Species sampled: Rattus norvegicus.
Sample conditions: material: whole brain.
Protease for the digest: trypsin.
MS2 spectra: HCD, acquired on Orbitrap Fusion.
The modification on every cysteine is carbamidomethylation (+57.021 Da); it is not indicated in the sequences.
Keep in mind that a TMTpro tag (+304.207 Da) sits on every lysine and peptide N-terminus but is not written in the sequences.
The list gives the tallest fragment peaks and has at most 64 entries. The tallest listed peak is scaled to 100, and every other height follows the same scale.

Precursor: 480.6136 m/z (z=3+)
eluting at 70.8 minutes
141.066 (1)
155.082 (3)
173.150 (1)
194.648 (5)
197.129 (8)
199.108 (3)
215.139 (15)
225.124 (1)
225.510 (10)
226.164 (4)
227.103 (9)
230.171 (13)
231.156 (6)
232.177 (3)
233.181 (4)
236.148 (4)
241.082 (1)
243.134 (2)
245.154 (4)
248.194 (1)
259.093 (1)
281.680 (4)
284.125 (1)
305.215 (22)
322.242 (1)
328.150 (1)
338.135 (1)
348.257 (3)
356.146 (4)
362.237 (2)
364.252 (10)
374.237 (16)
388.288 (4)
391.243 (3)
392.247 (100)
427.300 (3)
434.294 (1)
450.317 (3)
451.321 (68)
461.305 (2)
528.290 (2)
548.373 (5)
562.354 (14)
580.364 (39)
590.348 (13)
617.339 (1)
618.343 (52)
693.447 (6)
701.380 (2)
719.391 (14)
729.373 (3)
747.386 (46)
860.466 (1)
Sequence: SPEEIEK
Probability correct: 80%
Not ruled out: SPEELEK (15%)
Mass alone cannot separate the I and L versions.
Measured neutral mass: 1438.819 Da
Peak identities (first sequence):
451.321 y(1)
226.164 y(1)++
580.364 y(2)
693.447 y(3)
392.247 b(1)
618.343 b(3)
747.386 b(4)
860.466 b(5)
434.294 y(1)-NH3
562.354 y(2)-H2O
281.680 y(2)-H2O++
729.373 b(4)-H2O
364.252 a(1)
461.305 a(2)
590.348 a(3)
719.391 a(4)
199.108 internal PE-CO
215.139 internal EI-CO
225.124 internal EI-H2O
227.103 internal PE
241.082 internal EE-H2O
243.134 internal EI
259.093 internal EE
338.135 internal PEE-H2O
356.146 internal PEE
305.215 tag ion